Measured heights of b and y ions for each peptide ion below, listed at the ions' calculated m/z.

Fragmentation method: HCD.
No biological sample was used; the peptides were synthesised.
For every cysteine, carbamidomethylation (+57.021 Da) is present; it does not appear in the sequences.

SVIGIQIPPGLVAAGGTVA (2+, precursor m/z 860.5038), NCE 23
189.123   6 (y2)
357.213   9 (b4)
470.297   19 (b5)
598.356   22 (b6)
711.440   71 (b7)
1009.568   100 (y12)
1075.651   5 (b11)
1174.719   6 (b12)
1316.794   8 (b14)
1373.815   4 (b15)

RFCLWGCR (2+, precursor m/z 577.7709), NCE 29
175.119   68 (y1)
392.171   15 (y3)
464.207   24 (b3)
577.292   100 (b4)
691.334   25 (y5)
763.371   80 (b5)
820.392   48 (b6)
851.365   26 (y6)
980.423   41 (b7)
998.434   91 (y7)

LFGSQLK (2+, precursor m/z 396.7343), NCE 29
147.113   12 (y1)
260.197   16 (y2)
261.160   7 (b2)
318.181   1 (b3)
340.192   4 (y6^2+)
388.255   3 (y3)
475.287   8 (y4)
532.309   100 (y5)
679.377   65 (y6)

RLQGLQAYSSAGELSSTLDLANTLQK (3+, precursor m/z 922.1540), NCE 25
147.113   23 (y1)
270.192   4 (b2)
275.171   29 (y2)
384.230   11 (b7^2+)
388.255   19 (y3)
398.251   14 (b3)
465.761   15 (b8^2+)
489.303   26 (y4)
508.293   4 (y9^2+)
509.277   7 (b9^2+)
552.793   8 (b10^2+)
568.357   18 (b5)
588.312   10 (b11^2+)
603.346   63 (y5)
616.823   33 (b12^2+)
645.849   4 (y12^2+)
674.383   67 (y6)
681.344   81 (b13^2+)
696.415   29 (b6)
702.391   4 (y13^2+)
737.886   48 (b14^2+)
767.452   43 (b7)
781.402   52 (b15^2+)
787.467   32 (y7)
875.442   5 (b17^2+)
902.494   100 (y8)
930.516   59 (b8)
989.497   12 (b19^2+)
1015.578   59 (y9)
1017.548   30 (b9)
1046.039   10 (b20^2+)
1081.558   10 (b21^2+)
1104.580   18 (b10)
1116.626   37 (y10)
1175.617   27 (b11)
1203.658   44 (y11)
1232.638   15 (b12)
1290.690   72 (y12)
1361.681   43 (b13)
1403.774   14 (y13)
1474.765   19 (b14)
1561.797   6 (b15)
1589.838   8 (y15)

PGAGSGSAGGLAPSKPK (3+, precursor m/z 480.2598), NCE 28
147.113   3 (y1)
155.081   4 (b2)
226.119   3 (b3)
244.166   10 (y2)
278.676   36 (y5^2+)
283.140   2 (b4)
314.195   17 (y6^2+)
370.172   2 (b5)
370.737   1 (y7^2+)
372.261   2 (y3)
399.248   3 (y8^2+)
427.758   7 (y9^2+)
459.293   6 (y4)
463.277   2 (y10^2+)
514.226   7 (b7)
556.345   100 (y5)
578.820   1 (y13^2+)
585.263   4 (b8)
607.330   4 (y14^2+)
627.382   36 (y6)
642.284   3 (b9)
642.849   6 (y15^2+)
671.360   12 (y16^2+)
699.306   39 (b10)
740.466   4 (y7)
797.488   5 (y8)
812.390   28 (b11)
854.509   7 (y9)
883.427   6 (b12)
925.547   1 (y10)

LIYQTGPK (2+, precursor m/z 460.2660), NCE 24
147.113   8 (y1)
227.175   23 (b2)
244.166   2 (y2)
301.187   2 (y3)
347.182   7 (y6^2+)
402.235   5 (y4)
403.724   4 (y7^2+)
530.293   6 (y5)
693.357   100 (y6)
806.441   9 (y7)